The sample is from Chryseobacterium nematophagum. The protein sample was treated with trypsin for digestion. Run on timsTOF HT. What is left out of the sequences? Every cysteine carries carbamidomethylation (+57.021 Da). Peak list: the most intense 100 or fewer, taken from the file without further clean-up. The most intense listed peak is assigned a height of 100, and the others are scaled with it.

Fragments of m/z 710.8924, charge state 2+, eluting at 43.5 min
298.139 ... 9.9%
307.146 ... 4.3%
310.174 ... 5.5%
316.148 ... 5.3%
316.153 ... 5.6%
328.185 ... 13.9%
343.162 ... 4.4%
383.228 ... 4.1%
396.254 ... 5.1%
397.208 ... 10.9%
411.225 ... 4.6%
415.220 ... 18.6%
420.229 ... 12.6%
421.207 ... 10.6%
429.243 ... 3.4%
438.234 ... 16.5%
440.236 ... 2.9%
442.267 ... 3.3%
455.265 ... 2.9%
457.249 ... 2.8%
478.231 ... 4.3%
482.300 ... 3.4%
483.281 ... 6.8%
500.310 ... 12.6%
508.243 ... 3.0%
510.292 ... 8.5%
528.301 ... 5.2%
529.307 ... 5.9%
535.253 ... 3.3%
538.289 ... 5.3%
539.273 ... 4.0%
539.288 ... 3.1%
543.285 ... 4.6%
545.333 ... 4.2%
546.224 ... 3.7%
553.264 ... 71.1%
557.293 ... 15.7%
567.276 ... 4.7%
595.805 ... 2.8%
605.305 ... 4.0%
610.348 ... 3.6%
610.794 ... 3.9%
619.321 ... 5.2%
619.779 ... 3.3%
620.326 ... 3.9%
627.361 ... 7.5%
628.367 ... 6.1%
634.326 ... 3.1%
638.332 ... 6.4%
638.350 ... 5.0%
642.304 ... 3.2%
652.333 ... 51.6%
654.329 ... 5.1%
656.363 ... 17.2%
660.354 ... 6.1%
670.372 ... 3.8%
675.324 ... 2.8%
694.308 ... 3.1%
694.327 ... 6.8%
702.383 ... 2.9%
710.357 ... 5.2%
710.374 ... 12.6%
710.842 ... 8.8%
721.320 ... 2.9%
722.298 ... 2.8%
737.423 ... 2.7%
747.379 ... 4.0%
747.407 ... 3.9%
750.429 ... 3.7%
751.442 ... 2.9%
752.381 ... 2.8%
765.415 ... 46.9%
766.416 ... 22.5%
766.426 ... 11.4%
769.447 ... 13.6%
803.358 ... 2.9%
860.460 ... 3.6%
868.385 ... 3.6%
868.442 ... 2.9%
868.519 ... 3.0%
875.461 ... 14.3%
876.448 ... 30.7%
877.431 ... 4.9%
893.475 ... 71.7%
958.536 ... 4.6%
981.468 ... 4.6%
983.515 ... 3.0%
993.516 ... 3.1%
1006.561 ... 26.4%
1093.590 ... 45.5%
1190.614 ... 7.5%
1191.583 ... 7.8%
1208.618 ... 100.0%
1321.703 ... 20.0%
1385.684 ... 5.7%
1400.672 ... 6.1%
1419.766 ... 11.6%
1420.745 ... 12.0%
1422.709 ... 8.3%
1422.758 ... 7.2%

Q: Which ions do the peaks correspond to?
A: int. LDS-H2O 298.14, y2 310.17, int. LDS 316.15, b3 328.19, int. VDQ 343.16, b4-H2O 397.21, b4 415.22, y3-NH3 421.21, y3 438.23, int. SLQL 442.27, a5 500.31, b5-H2O 510.29, b5 528.30, y4-H2O 535.25, y9-H2O++ 538.29, y4 553.26, y10-H2O++ 595.81, a6 628.37, y5-H2O 634.33, b6-H2O 638.35, y5 652.33, b6 656.36, prec-NH3++ 702.38, y6-H2O 747.41, b7-H2O 751.44, y6 765.42, y6 M+1 766.42, b7 769.45, b8 868.52, y7-H2O 875.46, y7-NH3 876.45, y7 893.48, y8 1006.56, y9 1093.59, y10-H2O 1190.61, y10-NH3 1191.58, y10 1208.62, y11 1321.70

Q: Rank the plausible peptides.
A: VLDSLQLVDQYK 0.99